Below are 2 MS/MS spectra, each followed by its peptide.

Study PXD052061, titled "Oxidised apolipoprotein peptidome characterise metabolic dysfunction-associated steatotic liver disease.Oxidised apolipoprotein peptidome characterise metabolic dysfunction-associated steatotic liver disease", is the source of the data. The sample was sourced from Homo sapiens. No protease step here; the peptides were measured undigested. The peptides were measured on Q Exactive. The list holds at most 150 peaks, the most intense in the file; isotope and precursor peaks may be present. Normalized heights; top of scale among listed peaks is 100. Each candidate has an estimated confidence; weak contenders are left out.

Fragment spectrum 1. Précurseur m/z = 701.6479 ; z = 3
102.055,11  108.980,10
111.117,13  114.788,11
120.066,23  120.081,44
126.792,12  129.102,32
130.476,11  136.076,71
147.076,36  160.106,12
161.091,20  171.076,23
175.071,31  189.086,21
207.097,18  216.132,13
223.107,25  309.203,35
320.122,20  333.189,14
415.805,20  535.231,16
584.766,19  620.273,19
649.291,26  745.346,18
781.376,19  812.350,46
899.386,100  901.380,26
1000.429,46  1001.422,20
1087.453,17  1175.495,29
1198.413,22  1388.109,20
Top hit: SSYSKQFTSSTSYNRGDST - 90%
Molecular formula: C87H131N25O36; Error: +1.4 ppm; Cleavages seen: 8 of 18; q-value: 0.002; From protein: Fibrinogen alpha chain (FGA, P02671); Organism: Homo sapiens; Stretches of unproven order: Y3-S9, N14-D17
Interpreted peaks: 102.06 [y1-H2O] | 120.07 [y1] | 120.08 [imm. F] | 136.08 [imm. Y] | 147.08 [a2] | 175.07 [b2] | 189.09 [y2-H2O] | 207.10 [y2] | 216.13 [internal SK] | 320.12 [b3-H2O] | 535.23 [y10-H2O 2+] | 649.29 [y6] | 812.35 [y7] | 899.39 [y8] | 1000.43 [y9] | 1087.45 [y10]

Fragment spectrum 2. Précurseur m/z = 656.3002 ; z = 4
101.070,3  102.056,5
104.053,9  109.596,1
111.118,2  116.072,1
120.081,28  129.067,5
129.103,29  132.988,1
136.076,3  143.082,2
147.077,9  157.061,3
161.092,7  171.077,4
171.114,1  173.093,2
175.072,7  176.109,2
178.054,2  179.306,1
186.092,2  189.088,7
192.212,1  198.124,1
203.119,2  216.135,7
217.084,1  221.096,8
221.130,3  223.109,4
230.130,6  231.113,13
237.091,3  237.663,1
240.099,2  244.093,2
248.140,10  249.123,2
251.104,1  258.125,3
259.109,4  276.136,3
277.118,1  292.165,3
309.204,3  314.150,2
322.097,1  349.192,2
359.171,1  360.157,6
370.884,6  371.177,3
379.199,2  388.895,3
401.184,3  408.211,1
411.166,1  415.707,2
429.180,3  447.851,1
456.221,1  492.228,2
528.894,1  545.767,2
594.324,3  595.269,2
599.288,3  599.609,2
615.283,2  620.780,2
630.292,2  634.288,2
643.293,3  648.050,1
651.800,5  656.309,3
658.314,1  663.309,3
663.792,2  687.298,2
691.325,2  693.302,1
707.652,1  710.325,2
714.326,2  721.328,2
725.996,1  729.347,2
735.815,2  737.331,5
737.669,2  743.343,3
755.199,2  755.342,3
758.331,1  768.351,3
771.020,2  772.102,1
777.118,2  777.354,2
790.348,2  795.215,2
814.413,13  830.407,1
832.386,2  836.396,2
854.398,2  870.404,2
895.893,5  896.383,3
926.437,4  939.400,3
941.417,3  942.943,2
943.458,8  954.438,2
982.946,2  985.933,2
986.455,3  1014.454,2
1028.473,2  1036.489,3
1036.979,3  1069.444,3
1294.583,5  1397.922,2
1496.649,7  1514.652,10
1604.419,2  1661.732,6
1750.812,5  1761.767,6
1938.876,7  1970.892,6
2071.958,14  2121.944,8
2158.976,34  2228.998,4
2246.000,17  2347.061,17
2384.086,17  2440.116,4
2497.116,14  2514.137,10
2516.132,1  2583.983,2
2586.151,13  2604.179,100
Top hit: QFTSSTSYNRGDSTFESKSYKMA - 99%
Molecular formula: C112H168N30O41S; Error: +0.5 ppm; Cleavages seen: 12 of 22; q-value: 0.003; From protein: Fibrinogen alpha chain (FGA, P02671); Organism: Homo sapiens; Stretches of unproven order: Q1-F2, S7-G11, D12-T14, S17-K18, S19-Y20, M22-A23
Interpreted peaks: 101.07 [a1] | 102.06 [imm. E] | 104.05 [imm. M] | 120.08 [imm. F] | 136.08 [imm. Y] | 221.10 [y2] | 248.14 [a2] | 258.13 [b2-H2O] | 259.11 [b2-NH3] | 276.14 [b2] | 349.19 [y3] | 359.17 [b3-H2O] | 360.16 [b3-NH3] | 379.20 [internal KSY] | 545.77 [y9 2+] | 599.29 [y5] | 615.28 [b11 2+] | 634.29 [b6-H2O] | 651.80 [precursor-H2O 4+] | 663.79 [b12-H2O 2+] | 691.33 [y18 3+] | 721.33 [b7-H2O] | 758.33 [b14-NH3 2+] | 814.41 [y7] | 895.89 [b16-H2O 2+] | 896.38 [b16-NH3 2+] | 926.44 [y8-NH3] | 939.40 [b17-H2O 2+] | 943.46 [y8] | 985.93 [y17 2+] | 1036.49 [y18 2+] | 1514.65 [b14-H2O] | 1661.73 [b15-H2O] | 1970.89 [y17] | 2071.96 [y18] | 2158.98 [y19] | 2229.00 [y20-NH3] | 2246.00 [y20] | 2347.06 [y21] | 2384.09 [b21-H2O] | 2516.13 [b22-NH3]